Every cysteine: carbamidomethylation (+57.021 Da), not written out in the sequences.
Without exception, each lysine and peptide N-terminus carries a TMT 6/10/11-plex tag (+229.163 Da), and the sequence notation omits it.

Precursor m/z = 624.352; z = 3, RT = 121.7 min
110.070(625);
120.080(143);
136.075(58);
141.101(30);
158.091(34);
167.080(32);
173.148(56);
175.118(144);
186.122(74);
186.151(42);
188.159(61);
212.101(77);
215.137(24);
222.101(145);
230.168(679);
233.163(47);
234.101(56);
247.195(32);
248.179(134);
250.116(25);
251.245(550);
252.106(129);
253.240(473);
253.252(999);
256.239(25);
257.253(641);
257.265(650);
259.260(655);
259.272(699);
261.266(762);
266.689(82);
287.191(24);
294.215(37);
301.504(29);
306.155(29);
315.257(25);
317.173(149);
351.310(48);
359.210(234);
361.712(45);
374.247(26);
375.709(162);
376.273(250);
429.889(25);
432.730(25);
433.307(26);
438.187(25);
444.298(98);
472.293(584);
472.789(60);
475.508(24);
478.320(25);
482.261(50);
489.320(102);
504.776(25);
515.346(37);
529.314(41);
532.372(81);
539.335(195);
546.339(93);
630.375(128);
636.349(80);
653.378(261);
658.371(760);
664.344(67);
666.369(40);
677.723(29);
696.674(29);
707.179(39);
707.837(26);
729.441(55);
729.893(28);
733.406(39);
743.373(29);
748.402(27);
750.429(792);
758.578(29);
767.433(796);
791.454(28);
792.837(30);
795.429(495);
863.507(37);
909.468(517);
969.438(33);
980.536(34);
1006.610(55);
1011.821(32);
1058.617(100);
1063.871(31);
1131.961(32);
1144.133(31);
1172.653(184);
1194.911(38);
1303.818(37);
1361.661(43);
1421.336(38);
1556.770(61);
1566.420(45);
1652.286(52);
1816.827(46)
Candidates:
1. EIWHNVIPNYK, very high
Modified residues: only the fixed ones; Elemental formula: C83[13C]8H137N19[15N]2O21; Calculated mass: 1870.0507 Da; Intensity explained: 42%; Bond coverage: 10 of 10; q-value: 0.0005; Organism: Mytilus galloprovincialis; Neutral mass: 1870.034 Da
Fragment annotation: 110.07 is immonium H, 136.08 is immonium Y, 230.17 is intact tag, 359.21 is b1, 376.27 is y1, 438.19 is WHN internal, 444.30 is a2, 472.29 is b2, 504.78 is b6^2, 539.34 is y2, 630.38 is a3, 636.35 is y3-17, 653.38 is y3, 658.37 is b3, 733.41 is y4-17, 750.43 is y4, 767.43 is a4, 795.43 is b4, 863.51 is y5, 909.47 is b5

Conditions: The analysed material came from Mytilus galloprovincialis. The sample: material: oocytes; multiplexed conditions: seawater control, DMSO 1.5 M, ethylene glycol 1.5 M, each cryoprotectant with flash freezing or monitored slow freezing; fraction: 7. Cleaved with trypsin. These spectra were measured on LTQ Orbitrap Elite.